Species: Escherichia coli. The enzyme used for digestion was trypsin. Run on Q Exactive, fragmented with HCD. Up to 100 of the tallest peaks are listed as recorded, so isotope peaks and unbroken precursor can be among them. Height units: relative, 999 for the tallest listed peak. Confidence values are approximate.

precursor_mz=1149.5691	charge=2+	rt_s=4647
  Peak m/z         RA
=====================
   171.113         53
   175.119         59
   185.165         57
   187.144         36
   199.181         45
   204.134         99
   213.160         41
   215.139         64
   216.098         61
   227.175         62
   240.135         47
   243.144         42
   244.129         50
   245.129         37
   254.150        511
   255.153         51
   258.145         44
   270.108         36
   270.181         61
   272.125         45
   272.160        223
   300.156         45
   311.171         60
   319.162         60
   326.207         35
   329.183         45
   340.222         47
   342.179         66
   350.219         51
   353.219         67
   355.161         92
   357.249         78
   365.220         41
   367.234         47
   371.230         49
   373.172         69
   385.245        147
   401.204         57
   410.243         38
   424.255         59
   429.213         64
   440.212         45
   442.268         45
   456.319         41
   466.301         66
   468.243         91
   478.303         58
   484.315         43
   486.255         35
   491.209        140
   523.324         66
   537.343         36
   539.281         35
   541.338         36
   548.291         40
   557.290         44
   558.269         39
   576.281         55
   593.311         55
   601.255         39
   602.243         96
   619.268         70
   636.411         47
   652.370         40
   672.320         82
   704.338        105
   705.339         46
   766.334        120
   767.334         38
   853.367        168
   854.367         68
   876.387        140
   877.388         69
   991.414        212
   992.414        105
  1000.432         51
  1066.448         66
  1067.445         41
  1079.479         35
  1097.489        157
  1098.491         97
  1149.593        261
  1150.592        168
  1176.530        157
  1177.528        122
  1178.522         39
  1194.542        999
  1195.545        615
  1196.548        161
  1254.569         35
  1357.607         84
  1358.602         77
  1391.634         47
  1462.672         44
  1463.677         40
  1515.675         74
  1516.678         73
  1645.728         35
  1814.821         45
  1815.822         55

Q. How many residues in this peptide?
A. 22 residues in total.

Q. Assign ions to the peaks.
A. 204.134 is y2+ +GK, 319.162 is y3+ +D, 491.209 is y5+ +GD, 619.268 is y6+ +Q, 766.334 is y7+ +F, 853.367 is y8+ +S, 1000.432 is y9+ +F, 1097.489 is y10+ +P, 1194.542 is y11+ +P, 1357.607 is y12+ +Y, 1515.675 is y14+ +GT, 1814.821 is y17+ +GLE, 272.160 is b3+ +GTL, 385.245 is b4+ +L, 484.315 is b5+ +V, 541.338 is b6+ +G, 601.255 is y6-H2O+, 602.243 is y6-NH3+, 1079.479 is y10-H2O+, 1176.530 is y11-H2O+, 254.150 is b3-H2O+, 367.234 is b4-H2O+, 466.301 is b5-H2O+, 523.324 is b6-H2O+, 636.411 is b7-H2O+, 357.249 is a4+, 456.319 is a5+, 171.113 is int(GL), 185.165 is int(LV-CO), 187.144 is int(TL-CO), 199.181 is int(LL-CO), 213.160 is int(LV), 215.139 is int(TL), 227.175 is int(LL), 245.129 is int(PF), 270.181 is int(LVG), 300.156 is int(GLE), 342.179 is int(PPF), 401.204 is int(LEGT), 429.213 is int(PPFS), 576.281 is int(PPFSF), 704.338 is int(PPFSFQ), 255.153 is b3-H2O+ 13C, 705.339 is int(PPFSFQ) 13C, 767.334 is y7+ 13C, 854.367 is y8+ 13C, 1098.491 is y10+ 13C, 1177.528 is y11-H2O+ 13C, 1178.522 is y11-H2O+ 13C2, 1195.545 is y11+ 13C, 1196.548 is y11+ 13C2, 1358.602 is y12+ 13C, 1516.678 is y14+ 13C, 1815.822 is y17+ 13C

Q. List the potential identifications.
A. GTLLVGLEGTYPPFSFQGDDGK
Assignment confidence: 99%